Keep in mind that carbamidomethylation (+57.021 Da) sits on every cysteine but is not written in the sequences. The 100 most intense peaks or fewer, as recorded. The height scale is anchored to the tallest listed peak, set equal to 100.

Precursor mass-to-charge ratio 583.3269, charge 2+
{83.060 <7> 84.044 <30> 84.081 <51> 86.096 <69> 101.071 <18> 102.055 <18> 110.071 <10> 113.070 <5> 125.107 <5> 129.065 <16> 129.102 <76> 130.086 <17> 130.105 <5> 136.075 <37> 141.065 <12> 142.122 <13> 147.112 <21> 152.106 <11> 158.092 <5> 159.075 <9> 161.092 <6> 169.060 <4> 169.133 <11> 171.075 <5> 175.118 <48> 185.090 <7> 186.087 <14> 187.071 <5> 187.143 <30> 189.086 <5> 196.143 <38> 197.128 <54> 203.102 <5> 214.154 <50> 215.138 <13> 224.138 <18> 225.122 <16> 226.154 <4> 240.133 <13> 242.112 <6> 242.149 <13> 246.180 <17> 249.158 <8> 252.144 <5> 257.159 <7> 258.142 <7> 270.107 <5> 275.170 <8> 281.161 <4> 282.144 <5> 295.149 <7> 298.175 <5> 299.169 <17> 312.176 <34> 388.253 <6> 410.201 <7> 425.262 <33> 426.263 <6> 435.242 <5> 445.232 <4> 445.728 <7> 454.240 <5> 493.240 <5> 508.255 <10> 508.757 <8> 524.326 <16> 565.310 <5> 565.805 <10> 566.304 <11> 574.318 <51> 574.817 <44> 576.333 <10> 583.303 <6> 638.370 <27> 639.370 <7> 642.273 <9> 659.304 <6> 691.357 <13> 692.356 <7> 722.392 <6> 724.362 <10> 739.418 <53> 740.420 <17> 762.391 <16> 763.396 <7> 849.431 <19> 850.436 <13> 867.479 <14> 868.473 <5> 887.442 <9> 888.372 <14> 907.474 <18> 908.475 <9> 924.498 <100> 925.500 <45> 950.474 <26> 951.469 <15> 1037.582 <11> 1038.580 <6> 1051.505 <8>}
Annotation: 175.12 -> y1 +R | 312.18 -> y2 +H | 425.26 -> y3 +L | 524.33 -> y4 +V | 638.37 -> y5 +N | 739.42 -> y6 +T | 867.48 -> y7 +Q | 924.50 -> y8 +G | 1037.58 -> y9 +L | 242.15 -> b2 +QL | 299.17 -> b3 +G | 158.09 -> y1-NH3 | 295.15 -> y2-NH3 | 722.39 -> y6-NH3 | 907.47 -> y8-NH3 | 454.24 -> y8-NH3++ | 224.14 -> b2-H2O | 225.12 -> b2-NH3 | 281.16 -> b3-H2O | 282.14 -> b3-NH3 | 410.20 -> b4-NH3 | 724.36 -> b7-NH3 | 101.07 -> a1 | 214.15 -> a2 | 574.32 -> precursor-H2O++ | 186.09 -> GQ internal | 84.04 -> immonium Q-NH3 | 86.10 -> immonium L/I | 110.07 -> immonium H | 426.26 -> y3 isotope | 574.82 -> precursor-H2O++ isotope | 639.37 -> y5 isotope | 740.42 -> y6 isotope | 908.48 -> y8-NH3 isotope | 925.50 -> y8 isotope | 1038.58 -> y9 isotope
Proposed peptides:
  QLGQTNVLHR: 0.99
Modified residues: none
Precursor mass error: +2.5 ppm
Matched intensity: 51%
Cleavages seen: 9 of 9
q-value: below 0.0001

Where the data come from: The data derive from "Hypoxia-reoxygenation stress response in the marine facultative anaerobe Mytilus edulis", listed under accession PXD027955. Sample organism: Mytilus edulis. Experimental condition: material: digestive gland mitochondria; extract: phosphoprotein enrichment; treatment: hypoxia-reoxygenation (10 min anoxia, 15 min reoxygenation). Digestion: trypsin. These spectra were measured on Q Exactive.